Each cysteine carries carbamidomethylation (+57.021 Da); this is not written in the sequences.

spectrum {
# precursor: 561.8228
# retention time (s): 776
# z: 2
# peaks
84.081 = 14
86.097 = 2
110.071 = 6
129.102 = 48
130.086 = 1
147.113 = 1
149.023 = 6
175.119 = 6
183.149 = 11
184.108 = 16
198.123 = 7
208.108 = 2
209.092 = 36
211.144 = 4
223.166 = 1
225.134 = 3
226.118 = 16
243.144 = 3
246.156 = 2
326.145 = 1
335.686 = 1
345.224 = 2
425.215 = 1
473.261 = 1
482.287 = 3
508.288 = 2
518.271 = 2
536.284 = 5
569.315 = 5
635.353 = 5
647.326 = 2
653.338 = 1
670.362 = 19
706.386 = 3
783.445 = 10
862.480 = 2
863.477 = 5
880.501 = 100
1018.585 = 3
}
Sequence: NKPITSHVAR - 99%
PTMs: none | Error: +0.5 ppm | Share of listed intensity explained: 63% | Backbone bonds with an ion: 8 of 9 | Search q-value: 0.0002
Peak identities: 175.12 y1+; 246.16 y2+; 345.22 y3+; 482.29 y4+; 569.32 y5+; 670.36 y6+; 335.69 y6++; 783.45 y7+; 880.50 y8+; 243.14 b2+; 653.34 y6-NH3+; 863.48 y8-NH3+; 225.13 b2-H2O+; 226.12 b2-NH3+; 183.15 int(PI-CO); 211.14 int(PI); 326.15 int(TSH); 425.22 int(TSHV); 536.28 int(PITSH); 635.35 int(PITSHV); 84.08 imm K-NH3; 86.10 imm L/I; 110.07 imm H

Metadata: The sample material stems from Schistosoma mansoni. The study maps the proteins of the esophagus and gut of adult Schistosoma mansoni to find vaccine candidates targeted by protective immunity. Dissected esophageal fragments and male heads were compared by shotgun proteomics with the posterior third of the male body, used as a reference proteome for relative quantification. Experimental condition: material: male posterior third (back end); time: adult, 45 days after mouse infection; sex: male. The digest was prepared with trypsin.